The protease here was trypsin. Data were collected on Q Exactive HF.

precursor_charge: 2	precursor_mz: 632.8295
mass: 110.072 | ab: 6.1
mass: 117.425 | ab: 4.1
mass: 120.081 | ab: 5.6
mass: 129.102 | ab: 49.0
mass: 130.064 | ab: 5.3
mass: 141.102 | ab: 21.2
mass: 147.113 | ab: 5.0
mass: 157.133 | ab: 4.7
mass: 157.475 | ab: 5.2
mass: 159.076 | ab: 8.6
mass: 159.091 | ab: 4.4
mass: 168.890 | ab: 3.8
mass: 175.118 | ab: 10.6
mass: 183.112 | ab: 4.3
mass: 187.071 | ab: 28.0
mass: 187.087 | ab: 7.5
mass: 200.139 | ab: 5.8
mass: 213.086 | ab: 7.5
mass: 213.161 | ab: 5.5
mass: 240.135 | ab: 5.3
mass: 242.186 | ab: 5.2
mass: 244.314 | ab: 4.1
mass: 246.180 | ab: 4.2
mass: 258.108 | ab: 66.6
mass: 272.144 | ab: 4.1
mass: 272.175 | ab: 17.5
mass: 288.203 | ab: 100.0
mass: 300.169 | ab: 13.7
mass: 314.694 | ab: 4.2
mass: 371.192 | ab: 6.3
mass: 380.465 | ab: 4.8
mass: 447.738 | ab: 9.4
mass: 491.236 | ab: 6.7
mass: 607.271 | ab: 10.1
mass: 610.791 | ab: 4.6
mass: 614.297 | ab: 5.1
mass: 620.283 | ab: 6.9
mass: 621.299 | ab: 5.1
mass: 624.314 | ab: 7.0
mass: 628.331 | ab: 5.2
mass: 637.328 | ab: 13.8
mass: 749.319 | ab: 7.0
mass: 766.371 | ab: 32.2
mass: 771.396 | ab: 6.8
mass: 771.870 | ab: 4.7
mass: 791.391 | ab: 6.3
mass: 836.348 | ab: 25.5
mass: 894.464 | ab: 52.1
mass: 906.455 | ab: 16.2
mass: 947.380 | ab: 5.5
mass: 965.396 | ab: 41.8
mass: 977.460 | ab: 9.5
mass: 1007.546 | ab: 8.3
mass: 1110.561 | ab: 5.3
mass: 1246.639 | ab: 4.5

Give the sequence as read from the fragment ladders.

Precursor m/z 632.8295 at 2+ works out to 1263.644 Da neutral mass.

y ions: C-terminus first, starting mass water plus a proton (19.018):
y1 175.118: +156.100 = R
y2 288.203: +113.085 = L/I
y 637.328: +349.125 = maybe W + Y; order not shown
y 766.371: +129.043 = E
y 894.464: +128.093 = K
y 1007.546: +113.082 = L/I
From the final y ion to the whole peptide (MH+): 257.11 = maybe A + W, or E + Q; order not shown

The b ions, taken from the N-terminus, build up from a proton (1.007):
b 187.071: +186.064 = maybe W, or A + D, or E + G; order not shown
b 258.108: +71.037 = A
b 371.192: +113.084 = L/I
b 628.331: +257.139 = maybe E + K, or R + T; order not shown
b 791.391: +163.060 = Y
b 977.460: +186.069 = maybe W, or A + D, or E + G; order not shown
Beyond the last b ion, up to the whole peptide (MH+, less water): 269.18 = maybe L/I + R; order not shown

Together the steps give <gap 186.064>ALKEY<gap 186.069>LR, with each open stretch written as its mass. Mass does not tell L from I, so L stands for either.

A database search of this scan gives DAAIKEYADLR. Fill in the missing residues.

DA accounts for the 186.064 gap (calc. 186.064).
AD accounts for the 186.069 gap (calc. 186.064).
Peptide mass: 1263.646 Da (calculated).

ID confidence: 99%
Annotation:
175.118	y1
288.203	y2
637.328	y5
766.371	y6
894.464	y7
447.738	y7++
1007.546	y8
187.071	b2
258.108	b3
371.192	b4
628.331	b6
791.391	b7
977.460	b9
159.076	a2
624.314	p-NH3++
242.186	internal IK